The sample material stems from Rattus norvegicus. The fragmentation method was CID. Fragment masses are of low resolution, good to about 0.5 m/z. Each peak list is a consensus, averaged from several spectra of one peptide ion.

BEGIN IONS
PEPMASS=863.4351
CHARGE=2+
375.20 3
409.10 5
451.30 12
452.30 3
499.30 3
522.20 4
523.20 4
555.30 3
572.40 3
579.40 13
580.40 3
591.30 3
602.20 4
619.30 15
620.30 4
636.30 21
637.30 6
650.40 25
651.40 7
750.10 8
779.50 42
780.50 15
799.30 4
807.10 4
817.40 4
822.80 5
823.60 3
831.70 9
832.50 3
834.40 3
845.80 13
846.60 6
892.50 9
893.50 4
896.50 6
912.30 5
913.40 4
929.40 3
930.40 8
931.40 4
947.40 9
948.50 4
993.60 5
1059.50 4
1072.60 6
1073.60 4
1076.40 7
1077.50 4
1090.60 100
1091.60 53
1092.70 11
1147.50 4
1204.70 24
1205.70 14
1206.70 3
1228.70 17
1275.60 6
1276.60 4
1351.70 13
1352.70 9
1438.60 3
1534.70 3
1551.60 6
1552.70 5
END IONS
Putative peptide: INM(ox)FNPTLEAQYIR - 99%
Modifications: oxidation on M3
Molecular formula: C77H120N20O23S
Protein match: Lactadherin (Mfge8, P70490)
Order not fixed by the main ion series: N2-M3, I13-R14
Marked peaks:
451.30 y3 +YIR
579.40 y4 +Q
650.40 y5 +A
779.50 y6 +E
892.50 y7 +L
993.60 y8 +T
1090.60 y9 +P
1204.70 y10 +N
1351.70 y11 +F
807.10 y13^2 +NM(ox)
375.20 b3 +INM(ox)
522.20 b4 +F
636.30 b5 +N
834.40 b7 +PT
947.40 b8 +L
1076.40 b9 +E
1147.50 b10 +A
1275.60 b11 +Q
1438.60 b12 +Y
1072.60 y9-H2O
619.30 b5-NH3
817.40 b7-NH3
929.40 b8-H2O
930.40 b8-NH3
1059.50 b9-NH3
1534.70 b13-NH3
452.30 y3 isotope
580.40 y4 isotope
620.30 b5-NH3 isotope
637.30 b5 isotope
651.40 y5 isotope
780.50 y6 isotope
893.50 y7 isotope
931.40 b8-NH3 isotope
948.50 b8 isotope
1077.50 b9 isotope
1091.60 y9 isotope
1205.70 y10 isotope
1276.60 b11 isotope
1352.70 y11 isotope